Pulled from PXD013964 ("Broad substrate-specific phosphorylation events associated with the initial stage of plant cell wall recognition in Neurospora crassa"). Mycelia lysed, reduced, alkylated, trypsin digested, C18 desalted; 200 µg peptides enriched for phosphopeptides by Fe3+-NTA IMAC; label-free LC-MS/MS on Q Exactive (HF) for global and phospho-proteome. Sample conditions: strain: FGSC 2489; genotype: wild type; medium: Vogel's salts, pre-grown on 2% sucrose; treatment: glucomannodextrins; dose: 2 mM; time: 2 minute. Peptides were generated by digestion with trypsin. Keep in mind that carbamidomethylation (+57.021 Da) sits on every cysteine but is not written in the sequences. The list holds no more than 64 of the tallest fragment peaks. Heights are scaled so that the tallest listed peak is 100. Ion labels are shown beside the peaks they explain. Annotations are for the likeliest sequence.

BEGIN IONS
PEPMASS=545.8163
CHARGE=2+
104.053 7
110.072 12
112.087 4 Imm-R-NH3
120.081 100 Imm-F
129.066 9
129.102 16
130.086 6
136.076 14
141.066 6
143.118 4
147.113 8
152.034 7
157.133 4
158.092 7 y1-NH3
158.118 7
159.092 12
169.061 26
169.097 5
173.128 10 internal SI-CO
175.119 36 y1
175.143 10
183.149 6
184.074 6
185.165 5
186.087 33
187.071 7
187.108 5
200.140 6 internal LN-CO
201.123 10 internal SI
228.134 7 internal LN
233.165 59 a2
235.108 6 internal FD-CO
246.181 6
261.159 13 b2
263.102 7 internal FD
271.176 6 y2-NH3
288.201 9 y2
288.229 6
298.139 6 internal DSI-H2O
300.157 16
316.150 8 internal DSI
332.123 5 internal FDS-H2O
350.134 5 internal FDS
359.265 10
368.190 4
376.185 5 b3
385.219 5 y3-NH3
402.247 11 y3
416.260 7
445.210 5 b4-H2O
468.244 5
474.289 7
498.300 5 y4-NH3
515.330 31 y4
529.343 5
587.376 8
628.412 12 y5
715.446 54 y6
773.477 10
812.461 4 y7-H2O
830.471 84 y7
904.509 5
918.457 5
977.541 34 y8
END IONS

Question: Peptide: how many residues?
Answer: Peptide length = 9 residues.

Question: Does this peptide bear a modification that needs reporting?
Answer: No, there is none to report.

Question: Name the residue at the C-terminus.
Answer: Arginine, i.e. R.

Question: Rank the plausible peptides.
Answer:
1) IFDSILNLR | 99%